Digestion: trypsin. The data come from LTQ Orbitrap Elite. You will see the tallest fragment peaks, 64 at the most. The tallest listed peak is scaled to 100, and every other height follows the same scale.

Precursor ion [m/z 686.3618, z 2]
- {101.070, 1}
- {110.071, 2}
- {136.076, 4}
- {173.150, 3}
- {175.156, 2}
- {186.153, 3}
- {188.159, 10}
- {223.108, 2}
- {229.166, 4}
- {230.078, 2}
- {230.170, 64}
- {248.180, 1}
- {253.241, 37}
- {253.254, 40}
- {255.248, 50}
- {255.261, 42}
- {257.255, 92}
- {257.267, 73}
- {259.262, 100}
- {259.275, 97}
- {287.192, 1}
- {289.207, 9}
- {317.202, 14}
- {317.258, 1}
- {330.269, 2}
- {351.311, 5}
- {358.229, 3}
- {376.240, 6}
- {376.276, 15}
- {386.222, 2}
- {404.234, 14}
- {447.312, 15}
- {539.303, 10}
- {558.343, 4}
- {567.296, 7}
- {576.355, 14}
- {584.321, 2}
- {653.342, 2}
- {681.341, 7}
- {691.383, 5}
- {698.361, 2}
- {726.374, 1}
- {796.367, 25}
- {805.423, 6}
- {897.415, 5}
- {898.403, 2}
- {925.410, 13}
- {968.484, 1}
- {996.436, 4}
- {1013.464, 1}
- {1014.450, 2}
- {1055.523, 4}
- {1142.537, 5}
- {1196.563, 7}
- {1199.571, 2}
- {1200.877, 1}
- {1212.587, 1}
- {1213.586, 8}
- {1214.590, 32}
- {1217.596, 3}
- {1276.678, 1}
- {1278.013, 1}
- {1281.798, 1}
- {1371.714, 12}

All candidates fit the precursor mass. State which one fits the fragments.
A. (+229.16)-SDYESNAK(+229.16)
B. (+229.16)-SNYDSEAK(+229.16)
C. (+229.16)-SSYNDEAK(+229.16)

Option C.

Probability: 0.99
Marked peaks:
y1 376.276
y2 447.312
y3 576.355
y4 691.383
y5 805.423
y6 968.484
y7 1055.523
b1 317.202
b2 404.234
b3 567.296
b4 681.341
b5 796.367
b6 925.410
y3-H2O 558.343
b2-H2O 386.222
a1 289.207
a2 376.240
a3 539.303
a4 653.342
a6 897.415
parent 1371.714
immonium Y 136.076
cleaved tag 230.170